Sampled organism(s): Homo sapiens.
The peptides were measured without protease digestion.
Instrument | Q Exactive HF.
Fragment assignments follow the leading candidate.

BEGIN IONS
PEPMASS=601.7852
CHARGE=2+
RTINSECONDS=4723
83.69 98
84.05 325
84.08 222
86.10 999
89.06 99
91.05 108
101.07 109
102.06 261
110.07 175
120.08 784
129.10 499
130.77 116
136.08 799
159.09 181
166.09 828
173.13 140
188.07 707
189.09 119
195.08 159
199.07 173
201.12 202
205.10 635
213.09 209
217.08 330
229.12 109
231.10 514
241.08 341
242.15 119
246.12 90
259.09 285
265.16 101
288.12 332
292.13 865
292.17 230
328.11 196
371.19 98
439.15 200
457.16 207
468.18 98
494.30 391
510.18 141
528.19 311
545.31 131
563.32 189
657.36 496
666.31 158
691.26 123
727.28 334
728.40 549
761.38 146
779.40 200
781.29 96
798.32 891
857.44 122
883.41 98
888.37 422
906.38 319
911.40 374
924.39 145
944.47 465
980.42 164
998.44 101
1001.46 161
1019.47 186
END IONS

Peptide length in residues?
Peptide length = 10 residues.

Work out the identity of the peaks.
y1 at 166.09, y4 at 494.30, y5 at 657.36, y6 at 728.40, y7 at 857.44, y8 at 944.47, b2 at 259.09, b8 at 924.39, b2-18 at 241.08, b3-18 at 328.11, b4-18 at 457.16, b5-18 at 528.19, b6-18 at 691.26, b8-18 at 906.38, b9-18 at 1019.47, a1 at 102.06, a2 at 231.10, SL-28 internal at 173.13, ES-28 internal at 189.09, ES-18 internal at 199.07, SL internal at 201.12, ES internal at 217.08, SEA internal at 288.12, YK internal at 292.17, E-18 immonium at 84.05, K-17 immonium at 84.08, L/I immonium at 86.10, F immonium at 120.08, Y immonium at 136.08

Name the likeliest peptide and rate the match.
EESEAYKSLF (prob. 0.99)
Looks chimeric with: NEHSMQALSW, charge 2, m/z 601.77; its peaks: y1 at 205.10, y2 at 292.13, b4 at 468.18, b6 at 727.28, b7 at 798.32, b8 at 911.40, b9 at 998.44